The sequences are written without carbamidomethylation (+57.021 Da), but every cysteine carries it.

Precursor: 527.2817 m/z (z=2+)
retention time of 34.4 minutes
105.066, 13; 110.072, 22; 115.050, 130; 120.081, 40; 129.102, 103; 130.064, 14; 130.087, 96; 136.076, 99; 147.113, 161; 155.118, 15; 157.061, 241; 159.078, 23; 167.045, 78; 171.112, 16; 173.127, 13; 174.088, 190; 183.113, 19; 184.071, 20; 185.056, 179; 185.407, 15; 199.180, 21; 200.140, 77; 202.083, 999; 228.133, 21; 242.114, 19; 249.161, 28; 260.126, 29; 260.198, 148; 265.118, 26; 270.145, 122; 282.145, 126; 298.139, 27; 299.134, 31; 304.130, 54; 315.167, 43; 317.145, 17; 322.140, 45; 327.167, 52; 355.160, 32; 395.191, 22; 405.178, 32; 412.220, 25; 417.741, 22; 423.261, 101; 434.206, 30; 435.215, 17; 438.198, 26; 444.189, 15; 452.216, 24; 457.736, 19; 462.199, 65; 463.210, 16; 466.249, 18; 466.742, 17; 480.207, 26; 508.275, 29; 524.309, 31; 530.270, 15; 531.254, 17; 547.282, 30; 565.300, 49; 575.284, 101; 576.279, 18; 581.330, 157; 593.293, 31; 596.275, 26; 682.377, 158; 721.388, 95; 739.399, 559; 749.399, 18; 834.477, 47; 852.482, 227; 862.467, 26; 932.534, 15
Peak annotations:
147.113 → y1 +K
260.198 → y2 +L
423.261 → y3 +Y
524.309 → y4 +T
581.330 → y5 +G
682.377 → y6 +T
739.399 → y7 +G
852.482 → y8 +L
202.083 → b2 +SN
315.167 → b3 +L
129.102 → y1-H2O
130.087 → y1-NH3
721.388 → y7-H2O
834.477 → y8-H2O
417.741 → y8-H2O++
184.071 → b2-H2O
185.056 → b2-NH3
298.139 → b3-NH3
355.160 → b4-NH3
174.088 → a2
159.078 → GT internal
171.112 → LG internal
200.140 → NL-CO internal
228.133 → NL internal
242.114 → TGT-H2O internal
260.126 → TGT internal
265.118 → TY internal
304.130 → GTY-H2O internal
317.145 → GTGT internal
322.140 → GTY internal
136.076 → immonium Y
Candidates, best first:
1. SNLGTGTYLK [99%]
Chemical formula: C46H76N12O16
Theoretical neutral mass: 1052.5502 Da
Error: -1.3 ppm
Share of listed intensity explained: 69%
Backbone bonds with an ion: 8 of 9
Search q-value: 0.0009
Protein: High molecular weight rhoptry protein 2 (RhopH2, C0H571)
Residues: 1052-1061
Species: Plasmodium falciparum
Measured neutral mass: 1052.549 Da
Order not fixed by the main ion series: S1-N2

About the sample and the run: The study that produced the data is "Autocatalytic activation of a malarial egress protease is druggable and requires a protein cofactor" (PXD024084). The sample is from Plasmodium falciparum 3D7. Conditions of this sample: material: schizonts (in human erythrocytes); extract: anti-HA immunoprecipitate, SDS-PAGE gel band; fraction: gel band B. Cleavage enzyme: trypsin. Run on Orbitrap Fusion Lumos, fragmented with HCD.